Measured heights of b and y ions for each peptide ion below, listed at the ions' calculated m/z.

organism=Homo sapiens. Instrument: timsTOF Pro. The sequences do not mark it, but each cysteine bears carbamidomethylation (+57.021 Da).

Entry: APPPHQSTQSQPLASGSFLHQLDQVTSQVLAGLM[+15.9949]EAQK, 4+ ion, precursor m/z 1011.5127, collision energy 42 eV
432.218/96% = y8^2
580.278/66% = b11^2
602.324/100% = y11^2
622.286/61% = y5
628.805/53% = b12^2
685.347/73% = b13^2
735.371/60% = y6
792.392/56% = y7
863.429/51% = y8
944.458/60% = b9
976.513/42% = y9
1031.490/63% = b10
1186.618/64% = y21^2

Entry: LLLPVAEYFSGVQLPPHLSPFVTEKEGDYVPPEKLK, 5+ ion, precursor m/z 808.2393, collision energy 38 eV
227.175/94% = b2
614.387/52% = y5
701.882/100% = y12^2
711.440/96% = y6
736.460/44% = b7
899.524/67% = b8
1145.620/81% = y10
1274.663/41% = y11

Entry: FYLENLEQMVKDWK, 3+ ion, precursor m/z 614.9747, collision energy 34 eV
311.139/52% = b2
333.192/54% = y2
448.219/54% = y3
576.314/34% = y4
588.808/67% = y9^2
645.829/78% = y10^2
667.309/46% = b5
675.382/100% = y5
710.350/68% = y11^2
766.893/93% = y12^2
780.393/48% = b6
806.423/37% = y6
848.424/81% = y13^2
848.906/54% = b13^2
934.482/57% = y7
1063.524/31% = y8
1176.608/79% = y9
1395.698/6% = b11

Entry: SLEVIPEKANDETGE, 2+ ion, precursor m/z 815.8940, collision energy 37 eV
330.166/46% = b3
429.234/60% = b4
542.318/67% = b5
735.279/25% = y7
768.414/42% = b7
863.374/70% = y8
1089.469/100% = y10
1202.554/48% = y11
1301.622/6% = y12
1325.658/45% = b12
1430.665/39% = y13

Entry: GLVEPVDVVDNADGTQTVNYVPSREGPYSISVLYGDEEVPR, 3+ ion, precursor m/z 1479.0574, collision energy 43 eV
272.172/100% = y2
371.240/42% = y3
629.325/70% = y5
801.374/47% = y7
964.437/50% = y8
1208.616/8% = b12

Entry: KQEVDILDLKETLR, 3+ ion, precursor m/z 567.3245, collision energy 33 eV
323.698/82% = y5^2
485.272/18% = b4
518.293/100% = y4
550.837/73% = y9^2
600.299/33% = b5
646.388/56% = y5
657.885/85% = y11^2
713.383/24% = b6
722.406/73% = y12^2
759.472/34% = y6
874.499/39% = y7
987.583/41% = y8
1215.694/39% = y10
1314.763/37% = y11

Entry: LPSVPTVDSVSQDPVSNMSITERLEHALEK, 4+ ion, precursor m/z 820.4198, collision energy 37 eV
397.245/53% = b4
460.277/61% = y4
595.345/57% = b6
597.336/42% = y5
694.413/60% = b7
809.440/80% = b8
835.930/100% = y14^2
879.446/63% = y15^2
896.472/57% = b9
977.507/46% = y17^2
995.541/19% = b10
1035.020/78% = y18^2
1082.573/52% = b11
1099.050/37% = y19^2
1293.129/8% = y23^2
1325.658/31% = b13

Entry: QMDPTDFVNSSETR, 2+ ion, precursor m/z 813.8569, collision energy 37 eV
375.133/55% = b3
405.209/85% = y3
492.241/71% = y4
579.273/54% = y5
688.261/48% = b6
693.316/49% = y6
792.385/100% = y7
939.453/67% = y8
1054.480/47% = y9
1155.528/66% = y10
1252.580/59% = y11

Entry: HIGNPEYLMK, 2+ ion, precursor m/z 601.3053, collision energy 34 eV
251.150/49% = b2
278.153/56% = y2
308.172/63% = b3
648.310/100% = b6
780.396/43% = y6
811.373/50% = b7
924.457/35% = b8
951.460/27% = y8
1064.544/49% = y9

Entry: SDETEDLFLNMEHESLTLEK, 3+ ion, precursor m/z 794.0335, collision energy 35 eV
203.066/54% = b2
332.109/53% = b3
433.157/70% = b4
603.371/44% = y5
677.226/91% = b6
722.361/45% = y12^2
790.310/48% = b7
795.895/46% = y13^2
852.437/100% = y14^2
909.951/42% = y15^2
937.379/23% = b8
974.472/28% = y16^2
1024.996/68% = y17^2
1052.973/49% = b18^2
1089.517/48% = y18^2
1216.588/40% = y10
1443.715/6% = y12

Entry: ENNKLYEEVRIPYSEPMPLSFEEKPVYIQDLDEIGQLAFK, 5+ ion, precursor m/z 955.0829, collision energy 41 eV
294.181/35% = y2
358.136/24% = b3
478.302/21% = y4
599.315/33% = b5
638.320/26% = b10^2
663.382/100% = y6
694.862/34% = b11^2
776.466/37% = y7
824.920/39% = b13^2
868.436/41% = b14^2
905.509/14% = y8
932.957/42% = b15^2
1020.463/31% = b8
1020.536/48% = y9
1047.004/29% = b17^2
1133.620/21% = y10
1152.073/27% = b19^2
1248.647/25% = y11
1333.644/47% = b22^2
1462.213/4% = b24^2